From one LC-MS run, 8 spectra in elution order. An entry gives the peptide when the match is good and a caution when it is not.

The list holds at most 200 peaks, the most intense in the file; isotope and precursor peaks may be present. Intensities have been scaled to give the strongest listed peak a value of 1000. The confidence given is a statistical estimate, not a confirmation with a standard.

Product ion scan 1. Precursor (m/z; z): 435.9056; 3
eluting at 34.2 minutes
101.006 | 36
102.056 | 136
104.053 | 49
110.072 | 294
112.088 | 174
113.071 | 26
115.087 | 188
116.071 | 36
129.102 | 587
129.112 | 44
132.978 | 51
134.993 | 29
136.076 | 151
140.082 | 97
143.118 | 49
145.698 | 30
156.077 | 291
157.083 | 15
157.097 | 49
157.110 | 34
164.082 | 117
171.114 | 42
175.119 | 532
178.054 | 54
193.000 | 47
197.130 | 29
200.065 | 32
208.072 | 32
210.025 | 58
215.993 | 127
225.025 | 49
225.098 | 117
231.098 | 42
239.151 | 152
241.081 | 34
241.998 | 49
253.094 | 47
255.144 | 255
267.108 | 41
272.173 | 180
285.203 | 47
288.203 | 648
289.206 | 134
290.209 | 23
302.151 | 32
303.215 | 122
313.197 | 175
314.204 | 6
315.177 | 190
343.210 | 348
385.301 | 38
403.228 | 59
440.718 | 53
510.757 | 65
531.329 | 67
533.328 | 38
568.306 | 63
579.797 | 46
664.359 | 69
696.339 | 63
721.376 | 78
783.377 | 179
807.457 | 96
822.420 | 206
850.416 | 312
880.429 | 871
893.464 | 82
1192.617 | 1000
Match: LGVRPSQGGE[Dehydrated]APR
Est. probability: 75%
Not ruled out: LGVRPS[Dehydrated]QGGEAPR - 5%
The peaks do not settle the modification site.
Observed mass: 1304.695 Da
Fragment assignments (best match): 175.119: y_1 +R; 272.173: y_2 +P; 343.210: y_3 +A; 696.339: y_7; 783.377: y_8 +S; 880.429: y_9 +P; 440.718: y_9^2+; 568.306: y_11^2+ +VR; 1192.617: y_12 +G; 171.114: b_2 +LG; 157.110: y_1-H2O; 255.144: y_2-NH3; 143.118: a_2; 313.197: GVR internal; 112.088: imm(R-NH3); 129.112: imm(R); 314.204: GVR internal isotope

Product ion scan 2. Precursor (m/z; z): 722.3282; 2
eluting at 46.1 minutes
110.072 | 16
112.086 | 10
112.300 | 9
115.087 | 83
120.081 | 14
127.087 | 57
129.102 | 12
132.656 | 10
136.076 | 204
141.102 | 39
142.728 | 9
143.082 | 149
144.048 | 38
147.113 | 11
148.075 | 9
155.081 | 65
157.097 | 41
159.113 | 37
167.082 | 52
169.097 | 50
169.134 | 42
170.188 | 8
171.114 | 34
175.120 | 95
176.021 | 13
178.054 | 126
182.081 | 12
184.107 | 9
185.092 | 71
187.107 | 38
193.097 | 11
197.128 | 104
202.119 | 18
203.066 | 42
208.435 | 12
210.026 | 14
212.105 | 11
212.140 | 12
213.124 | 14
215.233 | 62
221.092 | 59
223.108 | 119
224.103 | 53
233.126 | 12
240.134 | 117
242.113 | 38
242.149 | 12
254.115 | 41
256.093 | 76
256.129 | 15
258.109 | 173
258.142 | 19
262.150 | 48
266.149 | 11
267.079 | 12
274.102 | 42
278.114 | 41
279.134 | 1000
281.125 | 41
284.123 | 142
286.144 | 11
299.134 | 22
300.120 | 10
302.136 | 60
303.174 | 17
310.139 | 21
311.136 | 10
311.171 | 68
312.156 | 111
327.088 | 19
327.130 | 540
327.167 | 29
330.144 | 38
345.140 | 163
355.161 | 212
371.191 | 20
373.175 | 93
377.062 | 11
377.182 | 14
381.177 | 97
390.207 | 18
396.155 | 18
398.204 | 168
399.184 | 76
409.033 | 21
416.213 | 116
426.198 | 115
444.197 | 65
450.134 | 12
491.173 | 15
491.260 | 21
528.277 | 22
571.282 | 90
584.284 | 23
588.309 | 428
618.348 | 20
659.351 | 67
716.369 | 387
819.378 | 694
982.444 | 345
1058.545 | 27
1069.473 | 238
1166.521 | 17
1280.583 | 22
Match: YGGPSYCGAPTSQR
Est. probability: 90%
Not ruled out: none
Observed mass: 1442.642 Da
Fragment assignments: 175.120: y_1 +R; 303.174: y_2 +Q; 390.207: y_3 +S; 491.260: y_4 +T; 588.309: y_5 +P; 659.351: y_6 +A; 716.369: y_7 +G; 819.378: y_8 +C; 982.444: y_9 +Y; 1069.473: y_10 +S; 1166.521: y_11 +P; 1280.583: y_13 +GG; 221.092: b_2 +YG; 278.114: b_3 +G; 571.282: y_5-NH3; 193.097: a_2; 212.105: GGP internal; 224.103: GPS-H2O internal; 242.113: GPS internal; 299.134: GGPS internal; 327.167: GAPT internal; 112.086: imm(R-NH3); 136.076: imm(Y)

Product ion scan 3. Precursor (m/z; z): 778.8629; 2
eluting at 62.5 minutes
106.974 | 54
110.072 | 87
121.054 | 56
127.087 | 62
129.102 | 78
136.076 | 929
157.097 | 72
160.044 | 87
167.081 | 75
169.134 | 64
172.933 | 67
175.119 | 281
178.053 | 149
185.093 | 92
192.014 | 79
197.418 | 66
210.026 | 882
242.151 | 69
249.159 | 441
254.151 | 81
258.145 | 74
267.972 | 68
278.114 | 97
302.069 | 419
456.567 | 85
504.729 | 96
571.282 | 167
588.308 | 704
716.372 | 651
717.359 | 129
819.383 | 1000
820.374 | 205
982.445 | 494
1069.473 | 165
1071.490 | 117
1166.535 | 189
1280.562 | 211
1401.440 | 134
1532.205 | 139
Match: LYGGPSYCGAPTSQR
Est. probability: 90%
Not ruled out: none
Observed mass: 1555.711 Da
Fragment assignments: 175.119: y_1 +R; 588.308: y_5; 716.372: y_7 +GA; 819.383: y_8 +C; 982.445: y_9 +Y; 1069.473: y_10 +S; 1166.535: y_11 +P; 1280.562: y_13 +GG; 571.282: y_5-NH3; 249.159: a_2; 157.097: PS-CO internal; 167.081: PS-H2O internal; 185.093: PS internal; 278.114: YGG internal; 136.076: imm(Y)

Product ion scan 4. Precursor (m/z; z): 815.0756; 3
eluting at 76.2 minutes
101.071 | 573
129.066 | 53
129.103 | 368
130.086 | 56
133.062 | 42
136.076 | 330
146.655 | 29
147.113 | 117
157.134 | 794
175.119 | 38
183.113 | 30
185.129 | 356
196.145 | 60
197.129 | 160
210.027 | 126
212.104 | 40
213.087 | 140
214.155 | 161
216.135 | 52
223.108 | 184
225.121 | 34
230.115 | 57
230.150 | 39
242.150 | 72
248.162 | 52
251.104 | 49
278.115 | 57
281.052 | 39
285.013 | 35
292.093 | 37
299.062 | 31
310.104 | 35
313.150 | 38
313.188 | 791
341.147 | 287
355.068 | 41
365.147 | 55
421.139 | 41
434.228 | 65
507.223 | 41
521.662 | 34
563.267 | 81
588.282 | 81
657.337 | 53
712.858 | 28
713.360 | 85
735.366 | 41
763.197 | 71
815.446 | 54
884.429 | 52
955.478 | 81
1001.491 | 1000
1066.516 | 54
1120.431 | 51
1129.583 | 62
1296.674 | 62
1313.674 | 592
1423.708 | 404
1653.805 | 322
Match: AIQISYNPDQPSKPNNIES[Formyl]ATK
Est. probability: 85%
Not ruled out: none
Theoretical neutral mass: 2442.2027 Da; Error: +0.9 ppm; Bond coverage: 11 of 21; Observed mass: 2442.205 Da; Residues the ladder does not order: A1-I2, I4-Q10, P11-S12, P14-N15, S19-A20
Fragment assignments: 147.113: y_1 +K; 248.162: y_2 +T; 434.228: y_4 +S[Formyl]A; 563.267: y_5 +E; 1001.491: y_9; 1129.583: y_10 +K; 1313.674: y_12 +PS; 657.337: y_12^2+; 185.129: b_2 +AI; 313.188: b_3 +Q; 1653.805: b_15; 884.429: b_16^2+ +N; 129.103: y_1-H2O; 130.086: y_1-NH3; 230.150: y_2-H2O; 1423.708: y_13-H2O; 712.858: b_13-H2O^2+; 713.360: b_13-NH3^2+; 157.134: a_2; 212.104: NP internal; 213.087: PD internal; 214.155: IQ-CO internal; 216.135: SK internal; 223.108: SY-CO internal; 242.150: IQ internal; 251.104: SY internal; 278.115: YN internal; 313.150: QPS internal; 341.147: PDQ internal; 365.147: SYN internal; 101.071: imm(Q); 136.076: imm(Y)

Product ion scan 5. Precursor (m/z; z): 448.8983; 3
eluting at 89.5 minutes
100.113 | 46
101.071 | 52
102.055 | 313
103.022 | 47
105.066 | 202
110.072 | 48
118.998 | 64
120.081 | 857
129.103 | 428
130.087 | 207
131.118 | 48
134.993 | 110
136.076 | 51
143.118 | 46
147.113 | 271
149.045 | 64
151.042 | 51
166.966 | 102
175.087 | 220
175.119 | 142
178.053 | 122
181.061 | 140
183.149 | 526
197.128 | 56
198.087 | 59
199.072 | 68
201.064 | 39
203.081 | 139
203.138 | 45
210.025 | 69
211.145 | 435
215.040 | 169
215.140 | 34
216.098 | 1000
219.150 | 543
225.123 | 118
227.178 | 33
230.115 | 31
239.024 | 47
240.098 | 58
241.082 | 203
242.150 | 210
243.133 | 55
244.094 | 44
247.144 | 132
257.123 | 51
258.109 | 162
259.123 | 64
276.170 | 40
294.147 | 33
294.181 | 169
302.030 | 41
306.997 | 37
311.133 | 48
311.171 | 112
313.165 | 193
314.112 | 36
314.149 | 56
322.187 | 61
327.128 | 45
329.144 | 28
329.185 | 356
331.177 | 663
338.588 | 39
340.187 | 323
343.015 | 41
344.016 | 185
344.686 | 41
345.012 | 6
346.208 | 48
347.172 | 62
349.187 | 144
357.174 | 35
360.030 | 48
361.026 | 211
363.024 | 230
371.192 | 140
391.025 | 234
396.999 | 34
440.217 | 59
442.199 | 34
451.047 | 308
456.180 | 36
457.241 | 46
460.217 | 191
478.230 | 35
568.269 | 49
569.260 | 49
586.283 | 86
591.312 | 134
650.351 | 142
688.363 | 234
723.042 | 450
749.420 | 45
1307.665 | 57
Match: SQLQEAPLEW[Oxidation]K
Est. probability: 90%
Not ruled out: none
Theoretical neutral mass: 1343.6721 Da; Error: +0.7 ppm; Bond coverage: 9 of 10; Observed mass: 1343.673 Da; Residues the ladder does not order: S1-Q2
Fragment assignments: 147.113: y_1 +K; 349.187: y_2 +W[Oxidation]; 478.230: y_3 +E; 591.312: y_4 +L; 688.363: y_5 +P; 344.686: y_5^2+; 216.098: b_2 +SQ; 329.185: b_3 +L; 457.241: b_4 +Q; 586.283: b_5 +E; 129.103: y_1-H2O; 130.087: y_1-NH3; 331.177: y_2-H2O; 460.217: y_3-H2O; 198.087: b_2-H2O; 199.072: b_2-NH3; 311.171: b_3-H2O; 440.217: b_4-NH3; 568.269: b_5-H2O; 569.260: b_5-NH3; 311.133: QEA-H2O internal; 329.144: QEA internal; 340.187: PLE internal; 371.192: LQE internal; 101.071: imm(Q); 102.055: imm(E)

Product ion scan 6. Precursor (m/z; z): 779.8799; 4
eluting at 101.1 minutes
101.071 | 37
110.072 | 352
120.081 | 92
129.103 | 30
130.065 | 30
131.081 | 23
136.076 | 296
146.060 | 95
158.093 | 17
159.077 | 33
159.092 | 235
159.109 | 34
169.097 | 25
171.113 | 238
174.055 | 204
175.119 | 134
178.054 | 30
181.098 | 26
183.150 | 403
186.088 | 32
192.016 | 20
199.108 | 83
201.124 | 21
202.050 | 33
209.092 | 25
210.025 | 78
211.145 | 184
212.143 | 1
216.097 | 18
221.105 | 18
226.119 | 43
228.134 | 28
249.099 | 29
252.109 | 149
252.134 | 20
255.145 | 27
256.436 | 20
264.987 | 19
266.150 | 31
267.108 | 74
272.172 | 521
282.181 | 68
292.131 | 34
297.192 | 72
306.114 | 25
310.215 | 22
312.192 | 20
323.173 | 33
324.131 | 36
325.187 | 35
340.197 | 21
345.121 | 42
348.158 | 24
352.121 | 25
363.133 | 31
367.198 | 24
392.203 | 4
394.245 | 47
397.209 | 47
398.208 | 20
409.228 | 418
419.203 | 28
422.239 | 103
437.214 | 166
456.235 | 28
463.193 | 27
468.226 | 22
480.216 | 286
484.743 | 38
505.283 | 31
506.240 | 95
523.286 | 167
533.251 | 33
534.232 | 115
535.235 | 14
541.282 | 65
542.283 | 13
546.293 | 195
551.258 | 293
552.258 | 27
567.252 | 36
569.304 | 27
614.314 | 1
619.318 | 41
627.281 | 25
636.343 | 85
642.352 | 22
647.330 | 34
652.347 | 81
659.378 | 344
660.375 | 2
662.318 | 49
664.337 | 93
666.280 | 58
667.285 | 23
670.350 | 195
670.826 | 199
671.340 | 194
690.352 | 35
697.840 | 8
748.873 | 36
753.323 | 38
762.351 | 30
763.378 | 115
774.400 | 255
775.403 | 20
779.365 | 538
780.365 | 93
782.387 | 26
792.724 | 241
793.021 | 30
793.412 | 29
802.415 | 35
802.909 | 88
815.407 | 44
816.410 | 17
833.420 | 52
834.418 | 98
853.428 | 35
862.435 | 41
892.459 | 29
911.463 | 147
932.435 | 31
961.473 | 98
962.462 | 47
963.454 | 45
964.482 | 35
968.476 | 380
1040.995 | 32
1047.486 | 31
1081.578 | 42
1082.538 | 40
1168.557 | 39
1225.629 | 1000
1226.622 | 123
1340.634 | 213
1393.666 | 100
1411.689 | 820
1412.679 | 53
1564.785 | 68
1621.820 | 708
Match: no confident match
Observed mass: 3115.490 Da

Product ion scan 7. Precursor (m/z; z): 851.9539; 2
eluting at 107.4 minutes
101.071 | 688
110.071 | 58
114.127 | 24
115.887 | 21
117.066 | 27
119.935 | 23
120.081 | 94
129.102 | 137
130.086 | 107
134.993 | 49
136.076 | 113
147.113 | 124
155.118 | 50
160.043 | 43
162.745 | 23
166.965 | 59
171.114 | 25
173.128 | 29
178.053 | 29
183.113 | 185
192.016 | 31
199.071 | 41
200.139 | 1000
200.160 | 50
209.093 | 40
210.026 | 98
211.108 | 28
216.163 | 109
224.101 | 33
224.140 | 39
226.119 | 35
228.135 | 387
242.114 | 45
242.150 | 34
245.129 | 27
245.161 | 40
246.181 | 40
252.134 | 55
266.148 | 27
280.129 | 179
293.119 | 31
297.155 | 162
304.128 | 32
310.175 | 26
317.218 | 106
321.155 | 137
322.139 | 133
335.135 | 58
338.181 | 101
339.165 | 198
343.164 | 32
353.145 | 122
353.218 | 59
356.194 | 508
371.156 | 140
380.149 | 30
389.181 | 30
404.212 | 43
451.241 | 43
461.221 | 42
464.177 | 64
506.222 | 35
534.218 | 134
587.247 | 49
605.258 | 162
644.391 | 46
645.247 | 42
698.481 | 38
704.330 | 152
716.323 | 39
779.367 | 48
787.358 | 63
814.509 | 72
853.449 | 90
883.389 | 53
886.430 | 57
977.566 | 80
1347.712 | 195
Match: NLQPGSEYAVS[Formyl]LVAVK
Est. probability: 85%
Not ruled out: none
Theoretical neutral mass: 1701.8938 Da; Error: -0.3 ppm; Bond coverage: 8 of 15; Observed mass: 1701.893 Da; Residues the ladder does not order: N1-L2, P4-E7, A9-V10, S11-V13
Fragment assignments: 147.113: y_1 +K; 246.181: y_2 +V; 317.218: y_3 +A; 644.391: y_6 +S[Formyl]LV; 814.509: y_8 +AV; 977.566: y_9 +Y; 1347.712: y_13; 228.135: b_2 +NL; 356.194: b_3 +Q; 129.102: y_1-H2O; 130.086: y_1-NH3; 211.108: b_2-NH3; 338.181: b_3-H2O; 339.165: b_3-NH3; 200.139: a_2; 171.114: AV internal; 224.101: PGS-H2O internal; 226.119: QP internal; 242.114: PGS internal; 242.150: LQ internal; 371.156: PGSE internal; 534.218: PGSEY internal; 605.258: PGSEYA internal; 101.071: imm(Q); 136.076: imm(Y)

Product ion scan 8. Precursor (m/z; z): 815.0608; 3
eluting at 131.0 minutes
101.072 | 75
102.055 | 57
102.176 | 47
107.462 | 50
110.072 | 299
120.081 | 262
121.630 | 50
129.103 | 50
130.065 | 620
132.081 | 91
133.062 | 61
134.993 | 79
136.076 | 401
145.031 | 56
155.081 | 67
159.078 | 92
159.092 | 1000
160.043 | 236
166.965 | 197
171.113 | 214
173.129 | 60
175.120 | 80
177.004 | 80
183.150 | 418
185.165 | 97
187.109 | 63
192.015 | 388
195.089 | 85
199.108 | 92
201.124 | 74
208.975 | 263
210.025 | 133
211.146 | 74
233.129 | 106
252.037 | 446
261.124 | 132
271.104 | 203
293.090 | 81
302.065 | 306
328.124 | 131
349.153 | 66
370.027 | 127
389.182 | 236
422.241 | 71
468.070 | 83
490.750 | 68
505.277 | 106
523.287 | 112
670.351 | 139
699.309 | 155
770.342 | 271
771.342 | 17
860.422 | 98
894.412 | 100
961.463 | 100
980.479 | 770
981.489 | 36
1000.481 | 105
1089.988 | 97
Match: TPPAGVFYQGWSATPIANGSLGHD
Est. probability: 90%
Not ruled out: none
Theoretical neutral mass: 2442.1604 Da; Error: +0.1 ppm; Bond coverage: 9 of 23; Observed mass: 2442.161 Da; Residues the ladder does not order: T1-P2, P3-V6, Y8-Q9, G10-T14, P15-I16, N18-L21, H23-D24
Fragment assignments: 271.104: y_2 +HD; 328.124: y_3 +G; 699.309: y_7; 770.342: y_8 +A; 980.479: y_10 +PI; 490.750: y_10^2+; 199.108: b_2 +TP; 523.287: b_6; 670.351: b_7 +F; 961.463: b_9 +YQ; 505.277: b_6-H2O; 1000.481: b_10-H2O; 171.113: a_2; 159.078: SA internal; 173.129: SL-CO internal; 183.150: PI-CO internal; 195.089: GH internal; 201.124: SL internal; 211.146: PI internal; 349.153: YQG internal; 422.241: PPAGV internal; 101.072: imm(Q); 110.072: imm(H); 120.081: imm(F); 136.076: imm(Y); 159.092: imm(W); 771.342: y_8 isotope; 981.489: y_10 isotope

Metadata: Enzymatic digestion was performed using trypsin. Mass spectrometer used: Q Exactive HF.